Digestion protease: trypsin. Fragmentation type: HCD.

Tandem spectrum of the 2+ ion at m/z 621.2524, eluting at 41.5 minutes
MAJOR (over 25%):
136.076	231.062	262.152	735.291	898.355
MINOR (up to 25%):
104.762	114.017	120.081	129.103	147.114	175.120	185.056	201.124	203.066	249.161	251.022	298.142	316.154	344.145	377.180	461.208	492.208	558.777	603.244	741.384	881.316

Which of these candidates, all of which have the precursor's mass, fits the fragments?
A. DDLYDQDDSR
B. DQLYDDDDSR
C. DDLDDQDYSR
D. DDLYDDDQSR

(A)
Matched b and y fragment ions: 8 for A, 4 for B, 5 for C and 6 for D.

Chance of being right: 0.99
Identified fragments: 175.120 (y1), 262.152 (y2), 377.180 (y3), 492.208 (y4), 735.291 (y6), 898.355 (y7), 231.062 (b2), 344.145 (b3), 603.244 (y5-NH3), 203.066 (a2), 316.154 (a3), 136.076 (imm. Y)